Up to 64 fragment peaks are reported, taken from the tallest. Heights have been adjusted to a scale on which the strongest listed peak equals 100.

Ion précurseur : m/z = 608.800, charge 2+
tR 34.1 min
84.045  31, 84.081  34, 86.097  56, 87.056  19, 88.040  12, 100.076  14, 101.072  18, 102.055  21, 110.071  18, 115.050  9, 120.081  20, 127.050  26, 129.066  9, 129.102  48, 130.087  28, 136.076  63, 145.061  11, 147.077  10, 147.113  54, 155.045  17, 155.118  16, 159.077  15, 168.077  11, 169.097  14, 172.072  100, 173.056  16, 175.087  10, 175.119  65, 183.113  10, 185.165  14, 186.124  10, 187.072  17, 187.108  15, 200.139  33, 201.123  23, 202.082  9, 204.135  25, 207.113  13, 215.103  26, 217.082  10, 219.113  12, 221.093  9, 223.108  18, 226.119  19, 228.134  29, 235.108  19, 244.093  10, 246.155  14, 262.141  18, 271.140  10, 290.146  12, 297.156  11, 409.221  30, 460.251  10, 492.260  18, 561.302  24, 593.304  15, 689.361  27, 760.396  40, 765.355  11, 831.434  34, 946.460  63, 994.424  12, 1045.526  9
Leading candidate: GNVDAAQTAVDR
Confidence in the match: 99%
Not ruled out: none in contention
Mods: none
Monoisotopic mass: 1215.5844 Da
Intensity explained: 34%
Bonds covered: 9 of 11
Measured neutral mass: 1215.585 Da
Stretches of unproven order: G1-N2, A9-V10
Matched peaks:
84.045  31 = imm. Q-NH3, 84.081  34 = ?, 86.097  56 = ?, 87.056  19 = imm. N, 88.040  12 = imm. D, 100.076  14 = ?, 101.072  18 = imm. Q, 102.055  21 = ?, 110.071  18 = ?, 115.050  9 = ?, 120.081  20 = ?, 127.050  26 = ?, 129.066  9 = ?, 129.102  48 = ?, 130.087  28 = ?, 136.076  63 = ?, 145.061  11 = ?, 147.077  10 = ?, 147.113  54 = ?, 155.045  17 = b2-NH3, 155.118  16 = ?, 159.077  15 = ?, 168.077  11 = ?, 169.097  14 = ?, 172.072  100 = b2, 173.056  16 = ?, 175.087  10 = ?, 175.119  65 = y1, 183.113  10 = ?, 185.165  14 = ?, 186.124  10 = ?, 187.072  17 = ?, 187.108  15 = ?, 200.139  33 = ?, 201.123  23 = ?, 202.082  9 = ?, 204.135  25 = ?, 207.113  13 = ?, 215.103  26 = ?, 217.082  10 = ?, 219.113  12 = ?, 221.093  9 = ?, 223.108  18 = ?, 226.119  19 = ?, 228.134  29 = ?, 235.108  19 = ?, 244.093  10 = ?, 246.155  14 = ?, 262.141  18 = ?, 271.140  10 = b3, 290.146  12 = y2, 297.156  11 = ?, 409.221  30 = ?, 460.251  10 = y4, 492.260  18 = ?, 561.302  24 = y5, 593.304  15 = ?, 689.361  27 = y6, 760.396  40 = y7, 765.355  11 = ?, 831.434  34 = y8, 946.460  63 = y9, 994.424  12 = ?, 1045.526  9 = y10

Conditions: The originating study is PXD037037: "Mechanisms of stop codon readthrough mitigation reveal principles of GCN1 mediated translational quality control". Species listed for the study: Caenorhabditis elegans and Homo sapiens. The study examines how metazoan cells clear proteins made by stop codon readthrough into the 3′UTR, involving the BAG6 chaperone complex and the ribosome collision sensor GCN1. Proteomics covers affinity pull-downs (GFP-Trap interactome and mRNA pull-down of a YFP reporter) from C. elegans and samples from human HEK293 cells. Enzymatic digestion was performed using trypsin. Run on Q Exactive HF, fragmented with HCD.